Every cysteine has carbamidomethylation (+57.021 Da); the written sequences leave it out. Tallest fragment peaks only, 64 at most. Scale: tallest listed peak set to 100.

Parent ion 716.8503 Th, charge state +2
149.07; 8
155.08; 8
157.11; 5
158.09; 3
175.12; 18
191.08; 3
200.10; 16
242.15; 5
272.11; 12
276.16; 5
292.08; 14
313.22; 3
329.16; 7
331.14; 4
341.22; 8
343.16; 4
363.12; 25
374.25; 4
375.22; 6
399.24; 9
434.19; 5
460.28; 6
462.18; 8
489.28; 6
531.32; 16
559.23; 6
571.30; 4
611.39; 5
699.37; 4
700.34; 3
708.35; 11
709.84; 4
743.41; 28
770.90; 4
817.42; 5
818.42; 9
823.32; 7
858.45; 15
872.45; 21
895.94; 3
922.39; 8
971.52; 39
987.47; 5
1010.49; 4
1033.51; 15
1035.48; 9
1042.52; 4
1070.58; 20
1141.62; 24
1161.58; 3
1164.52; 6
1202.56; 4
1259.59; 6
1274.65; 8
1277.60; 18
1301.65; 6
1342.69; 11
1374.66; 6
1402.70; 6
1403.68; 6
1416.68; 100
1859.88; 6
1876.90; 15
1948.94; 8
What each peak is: 157.11 y1-H2O; 158.09 y1-NH3; 175.12 y1; 292.08 b2; 331.14 internal CAV; 363.12 b3; 434.19 a4; 462.18 b4; 531.32 y4; 743.41 y6; 872.45 y7; 971.52 y8; 1070.58 y9; 1141.62 y10; 1301.65 y11
Best hit: MCAVVEPDKVER, almost certain
Modifications: only the fixed ones
Molecular formula: C59H101N17O20S2
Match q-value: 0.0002
From protein: Phosphoribosylformylglycinamidine synthase subunit PurL (purL, A0ABY3Z3V4)
Residues: 327-338
Taxon: Streptomyces rimosus
Observed mass: 1431.686 Da

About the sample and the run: The sample material stems from Streptomyces rimosus subsp. rimosus. Recorded for this sample: material: cells. The digestion used trypsin. Tandem mass spectra were obtained on Q Exactive HF. The software merged each recognised isotope cluster into one peak at charge 1.